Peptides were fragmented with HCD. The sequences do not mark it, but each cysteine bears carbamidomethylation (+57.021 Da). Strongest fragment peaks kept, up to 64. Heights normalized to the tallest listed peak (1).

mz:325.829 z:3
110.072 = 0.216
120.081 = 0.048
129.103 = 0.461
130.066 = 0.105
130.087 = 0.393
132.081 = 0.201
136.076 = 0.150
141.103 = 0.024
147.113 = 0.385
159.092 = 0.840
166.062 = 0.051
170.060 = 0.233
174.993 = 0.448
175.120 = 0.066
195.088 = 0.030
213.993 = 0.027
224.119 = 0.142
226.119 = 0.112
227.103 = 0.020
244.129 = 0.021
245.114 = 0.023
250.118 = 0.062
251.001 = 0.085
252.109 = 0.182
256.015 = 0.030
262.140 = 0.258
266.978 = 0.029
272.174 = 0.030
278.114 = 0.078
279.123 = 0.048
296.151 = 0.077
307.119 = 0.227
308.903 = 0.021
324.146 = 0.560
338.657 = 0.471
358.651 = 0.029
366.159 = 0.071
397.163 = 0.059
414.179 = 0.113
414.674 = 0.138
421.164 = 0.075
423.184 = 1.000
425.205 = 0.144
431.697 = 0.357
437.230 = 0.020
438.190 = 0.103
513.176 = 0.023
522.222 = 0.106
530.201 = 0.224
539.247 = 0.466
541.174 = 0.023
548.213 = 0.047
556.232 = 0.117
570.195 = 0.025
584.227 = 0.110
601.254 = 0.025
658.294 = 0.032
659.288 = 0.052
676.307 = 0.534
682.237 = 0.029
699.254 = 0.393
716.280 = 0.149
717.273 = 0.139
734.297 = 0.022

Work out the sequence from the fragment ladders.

A neutral mass of 974.465 Da follows from the precursor at m/z 325.829 with charge 3+.

y ladder, starting at 19.018 for water plus a proton, read from the C-terminus:
y1 147.113: +128.095 = K
y2 262.140: +115.027 = D
y3 425.205: +163.065 = Y
y4 539.247: +114.042 = N
y5 676.307: +137.060 = H
Gap from the last y ion to MH+: 299.17 = possibly L/I + W

Reading, N- to C-terminus: <299.17>HNYDK (unresolved stretches are given as masses).

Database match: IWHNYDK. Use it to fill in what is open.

299.17 Da is IW, whose residues add up to 299.163.
Whole peptide: calculated 974.461 Da, measured 974.465.

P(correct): 99%
Ion assignments: 110.072 is imm. H | 129.103 is y1-H2O | 130.087 is y1-NH3 | 136.076 is imm. Y | 147.113 is y1 | 159.092 is imm. W | 244.129 is y2-H2O | 245.114 is y2-NH3 | 250.118 is int NY-CO | 252.109 is int HN | 262.140 is y2 | 272.174 is a2 | 278.114 is int NY | 296.151 is int WH-CO | 324.146 is int WH | 338.657 is y5++ | 423.184 is y6-NH3++ | 425.205 is y3 | 431.697 is y6++ | 437.230 is b3 | 438.190 is int WHN | 522.222 is y4-NH3 | 530.201 is int HNYD | 539.247 is y4 | 601.254 is int WHNY | 658.294 is y5-H2O | 676.307 is y5